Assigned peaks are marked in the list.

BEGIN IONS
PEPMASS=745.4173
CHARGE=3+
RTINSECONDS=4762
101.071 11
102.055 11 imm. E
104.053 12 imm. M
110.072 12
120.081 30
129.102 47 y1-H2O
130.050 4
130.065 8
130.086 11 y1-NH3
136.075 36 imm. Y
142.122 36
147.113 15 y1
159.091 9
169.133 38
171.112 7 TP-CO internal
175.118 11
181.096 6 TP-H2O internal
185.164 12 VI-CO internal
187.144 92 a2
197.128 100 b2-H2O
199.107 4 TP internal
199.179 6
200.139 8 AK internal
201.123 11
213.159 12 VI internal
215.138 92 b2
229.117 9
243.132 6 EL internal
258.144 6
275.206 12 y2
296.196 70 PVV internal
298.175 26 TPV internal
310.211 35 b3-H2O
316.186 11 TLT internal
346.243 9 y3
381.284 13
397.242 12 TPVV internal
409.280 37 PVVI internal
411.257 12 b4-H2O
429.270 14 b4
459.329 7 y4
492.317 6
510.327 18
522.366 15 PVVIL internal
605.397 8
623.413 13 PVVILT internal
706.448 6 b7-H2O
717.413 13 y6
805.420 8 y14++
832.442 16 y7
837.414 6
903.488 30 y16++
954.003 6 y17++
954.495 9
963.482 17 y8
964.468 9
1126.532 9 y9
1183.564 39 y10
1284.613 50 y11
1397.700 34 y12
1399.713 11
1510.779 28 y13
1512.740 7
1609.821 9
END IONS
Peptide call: ITLTPVVILTGYMDEELAKK
Assignment confidence: confident, 99%
Other possibilities: nothing close
Modified residues: none
Chemical formula: C102H172N22O31S
Calculated monoisotopic mass: 2233.2280 Da
Error: +0.9 ppm
Share of listed intensity explained: 78%
Bonds covered: 16 of 19
Observed mass: 2233.230 Da

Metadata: Sample species: Homo sapiens. Recorded for this sample: material: ejaculated spermatozoa. The protein sample was treated with trypsin for digestion. These are HCD spectra.